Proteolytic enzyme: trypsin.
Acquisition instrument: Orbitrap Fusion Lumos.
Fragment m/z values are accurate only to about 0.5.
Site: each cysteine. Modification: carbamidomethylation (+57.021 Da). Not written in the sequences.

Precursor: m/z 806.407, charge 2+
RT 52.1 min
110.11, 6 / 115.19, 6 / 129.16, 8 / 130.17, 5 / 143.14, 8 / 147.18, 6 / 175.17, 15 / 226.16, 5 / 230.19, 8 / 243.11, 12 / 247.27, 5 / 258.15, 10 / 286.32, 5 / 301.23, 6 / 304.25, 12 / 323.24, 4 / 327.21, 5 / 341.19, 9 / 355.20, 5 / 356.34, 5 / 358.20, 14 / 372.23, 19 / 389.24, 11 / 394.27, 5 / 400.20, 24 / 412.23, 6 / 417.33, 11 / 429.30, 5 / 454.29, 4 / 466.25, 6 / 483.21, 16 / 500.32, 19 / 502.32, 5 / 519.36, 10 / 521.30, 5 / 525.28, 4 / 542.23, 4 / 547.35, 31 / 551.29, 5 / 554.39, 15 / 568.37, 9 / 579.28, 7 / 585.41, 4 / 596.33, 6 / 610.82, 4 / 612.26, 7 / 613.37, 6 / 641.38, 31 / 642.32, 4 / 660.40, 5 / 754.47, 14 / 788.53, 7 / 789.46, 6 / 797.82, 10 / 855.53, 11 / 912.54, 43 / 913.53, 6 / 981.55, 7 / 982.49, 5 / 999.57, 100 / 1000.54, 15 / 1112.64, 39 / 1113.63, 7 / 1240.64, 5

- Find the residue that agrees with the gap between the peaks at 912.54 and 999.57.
  Spacing 87.03 -> serine (S), residue mass 87.03.

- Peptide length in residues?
  Its length is 15 residues.

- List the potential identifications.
  AADNQLSGTISHIER (prob. 0.99)

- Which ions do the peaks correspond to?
    110.11 immonium H
  115.19 a2
  143.14 b2
  175.17 y1
  230.19 a3
  258.15 b3
  304.25 y2
  355.20 b4-NH3
  372.23 b4
  400.20 y3-NH3
  417.33 y3
  483.21 b5-NH3
  500.32 b5 or y9^2
  554.39 y4
  585.41 a6
  596.33 b6-NH3
  613.37 b6
  641.38 y5
  642.32 y5+i
  754.47 y6
  855.53 y7
  912.54 y8
  913.53 y8+i
  981.55 y9-H2O
  999.57 y9
  1000.54 y9+i
  1112.64 y10
  1113.63 y10+i
  1240.64 y11

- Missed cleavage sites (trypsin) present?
  No site was missed.

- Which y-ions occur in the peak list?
  y1, y2, y3, y4, y5, y6, y7, y8, y9, y10 and y11.

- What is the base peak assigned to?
  mz=999.57; ion=y9; description=the last 9 residues (SGTISHIER), charge 1+